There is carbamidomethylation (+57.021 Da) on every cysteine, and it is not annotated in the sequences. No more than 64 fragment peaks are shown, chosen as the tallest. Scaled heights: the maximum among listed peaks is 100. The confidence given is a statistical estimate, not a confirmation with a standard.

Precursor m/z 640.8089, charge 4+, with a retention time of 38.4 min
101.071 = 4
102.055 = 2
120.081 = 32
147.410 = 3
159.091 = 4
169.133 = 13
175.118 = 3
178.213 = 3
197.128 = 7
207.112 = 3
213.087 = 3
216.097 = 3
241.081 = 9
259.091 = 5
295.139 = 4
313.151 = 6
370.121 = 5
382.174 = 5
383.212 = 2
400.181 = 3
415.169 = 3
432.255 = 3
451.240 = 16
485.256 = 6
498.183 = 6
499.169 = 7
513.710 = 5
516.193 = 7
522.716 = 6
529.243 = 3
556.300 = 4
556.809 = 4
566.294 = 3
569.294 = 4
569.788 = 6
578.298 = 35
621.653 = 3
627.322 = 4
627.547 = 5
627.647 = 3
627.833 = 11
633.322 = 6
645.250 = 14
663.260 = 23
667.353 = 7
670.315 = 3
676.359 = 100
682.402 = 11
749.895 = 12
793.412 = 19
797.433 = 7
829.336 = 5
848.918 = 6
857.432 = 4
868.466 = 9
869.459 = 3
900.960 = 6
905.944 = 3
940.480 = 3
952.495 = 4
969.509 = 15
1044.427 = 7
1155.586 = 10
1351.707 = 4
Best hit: QEEEFPSQSFPVWTADHLKER (99%)
Theoretical neutral mass: 2559.2030 Da
Backbone bonds with an ion: 15 of 20
Measured neutral mass: 2559.206 Da
Order not fixed by the main ion series: Q1-E4, H17-L18, K19-E20
Fragment ions: 101.071 a1, 102.055 E immonium, 120.081 F immonium, 159.091 W immonium, 169.133 internal PV-CO, 175.118 y1, 197.128 internal PV, 216.097 internal SQ, 241.081 b2-NH3, 259.091 internal EE, 295.139 internal PSQ-H2O, 313.151 internal PSQ, 370.121 b3-NH3, 383.212 internal PVW, 400.181 internal PSQS, 432.255 y3, 451.240 y11^3, 485.256 y8^2, 498.183 b4-H2O, 499.169 b4-NH3, 516.193 b4, 569.294 y9-H2O^2, 569.788 y9-NH3^2, 578.298 y9^2, 627.833 y10^2, 633.322 y16^3, 645.250 b5-H2O, 663.260 b5, 667.353 y11-H2O^2, 670.315 internal PVWTAD, 676.359 y11^2, 682.402 y5, 749.895 y12^2, 793.412 y13^2, 797.433 y6, 829.336 b7-H2O, 848.918 y14-NH3^2, 857.432 y14^2, 868.466 y7, 869.459 y7+i, 900.960 y15^2, 940.480 y16-H2O^2, 952.495 y8-NH3, 969.509 y8, 1044.427 b9-H2O, 1155.586 y9, 1351.707 y11

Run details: Sample details: run type: standard; material: synthetic tryptic peptide pool. The instrument was Orbitrap Fusion ETD, and the fragmentation method was HCD. No biological sample was used; the peptides were synthesised.